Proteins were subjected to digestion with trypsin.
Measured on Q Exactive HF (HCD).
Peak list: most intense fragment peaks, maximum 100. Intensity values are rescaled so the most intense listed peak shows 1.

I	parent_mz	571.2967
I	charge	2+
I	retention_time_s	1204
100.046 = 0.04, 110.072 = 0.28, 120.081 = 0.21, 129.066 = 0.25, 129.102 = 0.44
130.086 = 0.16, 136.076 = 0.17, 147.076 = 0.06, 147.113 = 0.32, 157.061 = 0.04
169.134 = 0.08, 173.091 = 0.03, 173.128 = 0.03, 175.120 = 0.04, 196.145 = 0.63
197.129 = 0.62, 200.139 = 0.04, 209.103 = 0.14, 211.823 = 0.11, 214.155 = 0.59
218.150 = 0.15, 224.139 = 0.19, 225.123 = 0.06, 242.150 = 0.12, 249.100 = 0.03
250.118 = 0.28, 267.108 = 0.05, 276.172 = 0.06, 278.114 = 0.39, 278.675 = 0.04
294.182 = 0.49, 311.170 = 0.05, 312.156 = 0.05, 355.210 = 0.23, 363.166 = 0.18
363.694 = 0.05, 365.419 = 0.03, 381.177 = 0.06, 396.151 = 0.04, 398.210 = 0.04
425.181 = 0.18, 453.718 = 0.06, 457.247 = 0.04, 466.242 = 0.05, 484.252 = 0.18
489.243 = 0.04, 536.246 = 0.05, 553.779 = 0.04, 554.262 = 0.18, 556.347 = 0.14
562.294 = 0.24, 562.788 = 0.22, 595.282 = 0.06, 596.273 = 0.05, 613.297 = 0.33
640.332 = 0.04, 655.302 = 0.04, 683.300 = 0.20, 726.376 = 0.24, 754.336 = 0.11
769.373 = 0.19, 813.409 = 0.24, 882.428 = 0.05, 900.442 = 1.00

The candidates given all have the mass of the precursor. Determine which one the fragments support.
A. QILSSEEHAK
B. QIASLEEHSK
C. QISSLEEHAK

C, namely QISSLEEHAK. Number of matched b and y ions: 7 for A, 3 for B and 10 for C.

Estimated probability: 0.99
Assignments: 147.11 = y1, 218.15 = y2, 355.21 = y3, 484.25 = y4, 613.30 = y5, 726.38 = y6, 363.69 = y6²⁺, 813.41 = y7, 900.44 = y8, 242.15 = b2, 129.10 = y1-H2O, 130.09 = y1-NH3, 200.14 = y2-H2O, 466.24 = y4-H2O, 595.28 = y5-H2O, 596.27 = y5-NH3, 882.43 = y8-H2O, 224.14 = b2-H2O, 225.12 = b2-NH3, 311.17 = b3-H2O, 312.16 = b3-NH3, 640.33 = b6-H2O, 769.37 = b7-H2O, 453.72 = b8-H2O²⁺, 489.24 = b9-H2O²⁺, 214.16 = a2, 562.29 = parent-H2O²⁺, 562.79 = parent-NH3²⁺, 209.10 = HA internal, 249.10 = EH-H2O internal, 267.11 = EH internal, 396.15 = EEH internal, 110.07 = H immonium